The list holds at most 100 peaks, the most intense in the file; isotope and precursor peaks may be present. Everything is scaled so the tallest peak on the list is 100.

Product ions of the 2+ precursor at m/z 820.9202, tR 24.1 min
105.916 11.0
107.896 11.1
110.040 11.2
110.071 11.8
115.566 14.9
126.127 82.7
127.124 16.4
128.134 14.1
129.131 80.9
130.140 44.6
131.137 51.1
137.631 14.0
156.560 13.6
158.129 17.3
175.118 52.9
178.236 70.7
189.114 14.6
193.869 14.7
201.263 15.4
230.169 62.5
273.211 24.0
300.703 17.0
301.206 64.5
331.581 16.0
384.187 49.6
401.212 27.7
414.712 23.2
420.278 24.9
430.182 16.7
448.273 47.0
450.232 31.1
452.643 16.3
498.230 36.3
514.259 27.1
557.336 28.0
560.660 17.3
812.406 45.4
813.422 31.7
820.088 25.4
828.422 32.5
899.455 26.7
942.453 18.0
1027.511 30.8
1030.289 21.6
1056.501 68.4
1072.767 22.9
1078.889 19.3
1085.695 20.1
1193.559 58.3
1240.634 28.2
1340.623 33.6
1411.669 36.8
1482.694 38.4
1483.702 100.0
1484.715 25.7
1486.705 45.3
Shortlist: {"(tmt)-AFHNEAQVNPER": 0.99}
Elemental formula: C68[13C]4H110N21[15N]O22 | Matched intensity: 62% | Cleavages seen: 9 of 11 | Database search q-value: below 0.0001 | Protein match: T-complex protein 1 subunit alpha (TCP1, A0ABI7Z4U7) | Organism: Felis catus
What each peak is:
  175.118 y1 +R
  401.212 y3 +PE
  813.422 y7
  942.453 y8 +E
  1056.501 y9 +N
  1193.559 y10 +H
  1340.623 y11 +F
  301.206 b1 +(tmt)-A
  448.273 b2 +F
  828.422 b5 +HNE
  899.455 b6 +A
  450.232 b6^2+
  1027.511 b7 +Q
  514.259 b7^2+
  384.187 y3-17
  498.230 y4-17
  273.211 a1
  420.278 a2
  557.336 a3
  812.406 p-17^2+
  110.071 imm. H
  230.169 intact tag
  126.127 reporter ion
  127.124 reporter ion
  128.134 reporter ion
  129.131 reporter ion
  130.140 reporter ion
  131.137 reporter ion

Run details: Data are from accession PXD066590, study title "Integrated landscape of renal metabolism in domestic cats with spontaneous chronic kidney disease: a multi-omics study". The sample originates from Felis catus. Conditions of this sample: material: kidney cortex. Enzymatic digestion was performed using trypsin. The peptides were measured on Orbitrap Fusion Lumos.